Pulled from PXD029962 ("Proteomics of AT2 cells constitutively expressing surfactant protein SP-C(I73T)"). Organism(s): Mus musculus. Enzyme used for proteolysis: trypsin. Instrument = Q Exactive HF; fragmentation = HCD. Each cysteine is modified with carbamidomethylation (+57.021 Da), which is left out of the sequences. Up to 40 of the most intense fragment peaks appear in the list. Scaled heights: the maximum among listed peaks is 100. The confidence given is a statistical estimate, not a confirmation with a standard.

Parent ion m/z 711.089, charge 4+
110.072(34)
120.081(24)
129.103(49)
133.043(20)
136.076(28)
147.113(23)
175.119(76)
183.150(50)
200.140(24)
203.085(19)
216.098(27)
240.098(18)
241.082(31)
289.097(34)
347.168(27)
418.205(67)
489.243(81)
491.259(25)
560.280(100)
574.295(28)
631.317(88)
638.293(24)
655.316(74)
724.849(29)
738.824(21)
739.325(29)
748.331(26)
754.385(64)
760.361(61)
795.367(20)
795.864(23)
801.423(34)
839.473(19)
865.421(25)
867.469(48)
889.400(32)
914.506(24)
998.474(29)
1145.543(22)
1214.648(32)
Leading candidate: QQMLHAQTFHSDSLLSQEEAAAAGDR
Assignment confidence: 0.90
Formula: C118H185N37O43S; Matched intensity: 47%; Bond coverage: 9 of 25; Source protein: CDP-diacylglycerol--glycerol-3-phosphate 3-phosphatidyltransferase, mitochondrial (Pgs1, Q8BHF7); Location: 315-340; Residues the ladder does not order: Q1-S11, D12-Q17, G24-D25
Peak annotations: 110.072 imm. H, 120.081 imm. F, 175.119 y1, 216.098 int SQ, 240.098 b2-NH3, 347.168 y3, 418.205 y4, 489.243 y5, 560.280 y6, 631.317 y7, 655.316 b11++, 760.361 y8, 889.400 y9